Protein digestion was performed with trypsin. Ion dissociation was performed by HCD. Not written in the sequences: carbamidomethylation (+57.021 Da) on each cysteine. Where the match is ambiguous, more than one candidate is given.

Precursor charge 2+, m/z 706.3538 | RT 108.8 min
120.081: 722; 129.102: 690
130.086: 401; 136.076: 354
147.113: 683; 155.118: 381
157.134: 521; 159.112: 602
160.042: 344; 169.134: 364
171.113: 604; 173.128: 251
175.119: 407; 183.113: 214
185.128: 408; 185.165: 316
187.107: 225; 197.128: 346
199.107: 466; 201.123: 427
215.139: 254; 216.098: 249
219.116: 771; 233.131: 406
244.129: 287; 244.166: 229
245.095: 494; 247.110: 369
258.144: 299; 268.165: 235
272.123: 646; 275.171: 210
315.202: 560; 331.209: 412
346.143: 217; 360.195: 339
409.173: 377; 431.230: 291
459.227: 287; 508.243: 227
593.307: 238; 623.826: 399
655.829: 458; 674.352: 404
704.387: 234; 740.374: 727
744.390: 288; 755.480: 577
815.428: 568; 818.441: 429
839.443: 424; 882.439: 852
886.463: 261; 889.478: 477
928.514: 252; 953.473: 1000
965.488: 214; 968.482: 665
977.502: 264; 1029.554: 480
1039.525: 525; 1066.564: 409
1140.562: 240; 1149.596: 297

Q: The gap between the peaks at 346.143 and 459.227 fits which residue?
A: The gap amounts to 113.084; the matching residue is leucine or isoleucine (L/I) at residue mass 113.084.

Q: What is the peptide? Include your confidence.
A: TPM[Oxidation]IAGGLFVM[Oxidation]DK 99%

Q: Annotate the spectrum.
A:
* 147.113 = y1
* 409.173 = y3
* 508.243 = y4
* 882.439 = y8
* 953.473 = y9
* 1066.564 = y10
* 655.829 = y12^2
* 199.107 = b2
* 346.143 = b3
* 459.227 = b4
* 129.102 = y1-18
* 130.086 = y1-17
* 244.129 = y2-18
* 818.441 = y8-64
* 889.478 = y9-64
* 1149.596 = y11-64
* 623.826 = y12-64^2
* 171.113 = a2
* 431.230 = a4
* 674.352 = prec-64^2
* 120.081 = imm F
Likely co-fragmented peptide: ASNTAEVFFDGVR, 2+, precursor 706.85. Ions: y1 175.119, y3 331.209, y5 593.307, y6 740.374, y7 839.443, y8 968.482, y9 1039.525, y10 1140.562